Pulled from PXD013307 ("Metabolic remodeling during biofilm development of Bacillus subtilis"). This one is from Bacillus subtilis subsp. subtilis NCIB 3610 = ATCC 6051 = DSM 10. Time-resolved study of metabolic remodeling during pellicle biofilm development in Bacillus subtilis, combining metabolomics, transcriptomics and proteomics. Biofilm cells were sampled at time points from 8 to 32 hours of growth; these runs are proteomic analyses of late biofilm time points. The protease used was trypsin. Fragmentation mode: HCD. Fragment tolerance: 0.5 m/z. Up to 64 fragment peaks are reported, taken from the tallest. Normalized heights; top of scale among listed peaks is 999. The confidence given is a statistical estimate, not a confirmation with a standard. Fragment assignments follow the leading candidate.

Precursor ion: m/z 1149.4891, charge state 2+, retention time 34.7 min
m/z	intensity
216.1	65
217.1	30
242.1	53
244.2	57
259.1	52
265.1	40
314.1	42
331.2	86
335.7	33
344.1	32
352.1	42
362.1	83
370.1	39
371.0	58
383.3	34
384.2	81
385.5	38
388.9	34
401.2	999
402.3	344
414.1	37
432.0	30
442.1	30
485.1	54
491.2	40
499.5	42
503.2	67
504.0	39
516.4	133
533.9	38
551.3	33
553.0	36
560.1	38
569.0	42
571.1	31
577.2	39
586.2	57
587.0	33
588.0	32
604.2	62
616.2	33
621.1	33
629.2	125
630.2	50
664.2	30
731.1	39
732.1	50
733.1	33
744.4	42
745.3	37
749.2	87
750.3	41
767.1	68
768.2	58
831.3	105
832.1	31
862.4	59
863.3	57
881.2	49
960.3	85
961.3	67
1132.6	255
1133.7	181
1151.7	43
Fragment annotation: {"401.2": "y3", "402.3": "y3 isotope", "1132.6": "y10", "1133.7": "y10 isotope", "516.4": "y4", "629.2": "y5", "831.3": "y7", "749.2": "b7-H2O", "960.3": "y8", "384.2": "y3-NH3", "767.1": "b7", "503.2": "b5", "961.3": "y8 isotope", "604.2": "b6", "862.4": "b8-H2O", "371.0": "b4-NH3", "586.2": "b6-H2O", "485.1": "b5-H2O", "242.1": "b3-H2O", "630.2": "y5 isotope", "744.4": "y6", "370.1": "b4-H2O"}
Candidate sequences:
1) GDSQDTYLQSAGDESDLDPER | 99%
Monoisotopic mass: 2296.9568 Da
Intensity explained: 64%
Bonds covered: 10 of 20
Source protein: Uncharacterized protein YlaL (ylaL, O07636)
Location: 34-54
Organism: Bacillus subtilis
Neutral mass: 2296.964 Da
Stretches of unproven order: G1-D5, L8-A11, G12-D13, P19-R21